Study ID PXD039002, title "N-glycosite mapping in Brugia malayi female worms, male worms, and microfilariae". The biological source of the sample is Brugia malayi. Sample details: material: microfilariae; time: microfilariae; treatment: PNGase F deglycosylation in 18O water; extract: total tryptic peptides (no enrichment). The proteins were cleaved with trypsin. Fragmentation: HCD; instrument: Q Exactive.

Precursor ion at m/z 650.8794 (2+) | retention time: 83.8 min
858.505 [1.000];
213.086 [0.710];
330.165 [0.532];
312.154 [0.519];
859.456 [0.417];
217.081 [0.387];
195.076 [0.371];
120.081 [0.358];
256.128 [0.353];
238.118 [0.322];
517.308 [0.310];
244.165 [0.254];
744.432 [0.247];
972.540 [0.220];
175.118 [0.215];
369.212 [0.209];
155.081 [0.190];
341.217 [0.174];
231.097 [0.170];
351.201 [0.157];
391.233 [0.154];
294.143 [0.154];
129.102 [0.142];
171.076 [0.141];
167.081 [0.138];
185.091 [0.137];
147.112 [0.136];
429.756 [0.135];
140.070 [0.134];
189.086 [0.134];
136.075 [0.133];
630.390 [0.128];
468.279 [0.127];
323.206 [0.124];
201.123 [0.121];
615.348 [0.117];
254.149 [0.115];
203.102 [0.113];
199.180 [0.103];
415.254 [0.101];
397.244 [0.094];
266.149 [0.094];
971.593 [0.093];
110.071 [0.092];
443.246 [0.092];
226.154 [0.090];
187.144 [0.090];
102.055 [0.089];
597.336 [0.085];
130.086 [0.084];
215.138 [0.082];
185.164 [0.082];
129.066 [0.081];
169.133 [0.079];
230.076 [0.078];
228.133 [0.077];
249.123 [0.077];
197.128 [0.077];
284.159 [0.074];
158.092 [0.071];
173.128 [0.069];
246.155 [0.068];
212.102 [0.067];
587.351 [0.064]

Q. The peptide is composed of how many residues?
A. It contains 12 residues.

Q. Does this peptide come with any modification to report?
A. No, none.

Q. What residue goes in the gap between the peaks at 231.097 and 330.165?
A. It works out to 99.068, which fits valine (V) (residue mass 99.068).

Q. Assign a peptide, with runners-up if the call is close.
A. ETVIPGTIVFPK, confident, 99%

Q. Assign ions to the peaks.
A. 147.112 y(1)+, 244.165 y(2)+, 391.233 y(3)+, 858.505 y(8)+, 429.756 y(8)++, 971.593 y(9)+, 231.097 b(2)+, 330.165 b(3)+, 443.246 b(4)+, 129.102 y(1)-H2O+, 130.086 y(1)-NH3+, 226.154 y(2)-H2O+, 744.432 y(7)-NH3+, 213.086 b(2)-H2O+, 312.154 b(3)-H2O+, 102.055 a(1)+, 203.102 a(2)+, 415.254 a(4)+, 155.081 int PG, 173.128 int TV-CO, 187.144 int TI-CO, 197.128 int TI-H2O, 201.123 int TV, 215.138 int TI, 238.118 int PGT-H2O, 256.128 int PGT, 369.212 int IPGT, 468.279 int PGTIV, 615.348 int PGTIVF, 120.081 F immonium

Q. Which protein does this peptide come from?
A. Bm6179 (Bm6179, A0A0J9XVM0), residues 46 to 57.

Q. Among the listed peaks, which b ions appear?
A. b2, b3 and b4.

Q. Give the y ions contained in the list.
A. y1, y2, y3, y8 and y9.

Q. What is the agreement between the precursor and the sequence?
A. Calculated m/z: 650.8792; error: +0.3 ppm.